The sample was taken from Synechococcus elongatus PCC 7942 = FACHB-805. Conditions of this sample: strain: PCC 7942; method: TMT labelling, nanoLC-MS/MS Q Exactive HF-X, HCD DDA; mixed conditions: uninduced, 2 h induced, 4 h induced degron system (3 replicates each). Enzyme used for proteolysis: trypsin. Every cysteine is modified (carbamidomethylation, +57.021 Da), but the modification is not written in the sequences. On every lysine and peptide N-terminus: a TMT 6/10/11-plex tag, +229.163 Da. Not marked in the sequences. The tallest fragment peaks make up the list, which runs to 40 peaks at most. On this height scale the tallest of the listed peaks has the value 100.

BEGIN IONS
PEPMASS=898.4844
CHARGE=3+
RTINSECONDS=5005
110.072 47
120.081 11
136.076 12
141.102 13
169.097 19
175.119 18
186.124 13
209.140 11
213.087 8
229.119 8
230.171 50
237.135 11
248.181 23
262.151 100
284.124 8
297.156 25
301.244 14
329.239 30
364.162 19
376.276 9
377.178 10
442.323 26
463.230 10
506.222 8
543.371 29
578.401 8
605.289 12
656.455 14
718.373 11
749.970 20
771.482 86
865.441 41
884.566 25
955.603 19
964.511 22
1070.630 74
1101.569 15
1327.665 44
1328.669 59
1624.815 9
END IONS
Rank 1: VLTLDLADPAQPEHVFIVEDSR (0.99)
Modified residues: only the fixed ones | Elemental formula: C118[13C]4H194N29[15N]O38 | Precursor mass error: +1.4 ppm | Backbone bonds with an ion: 18 of 21 | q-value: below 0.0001 | Protein: FHA domain containing protein (Synpcc7942_0565, Q31QS2) | Location: 76-97 | Protein's organism: Synechococcus elongatus | Observed mass: 2692.431 Da
Marked peaks: y1 175.119, y2 262.151, y3 377.178, y4 506.222, y5 605.289, y6 718.373, y7 865.441, y8 964.511, y9 1101.569, y11 1327.665, b1 329.239, b2 442.323, b3 543.371, b4 656.455, b5 771.482, b6 884.566, b7 955.603, b8 1070.630, a1 301.244, int PA-28 141.102, int PA 169.097, int HV-28 209.140, int DP 213.087, int LD 229.119, int HV 237.135, int ADP 284.124, int PAQ 297.156, int PEH 364.162, int PEHV 463.230, imm. H 110.072, imm. F 120.081, intact tag 230.171, y11+i 1328.669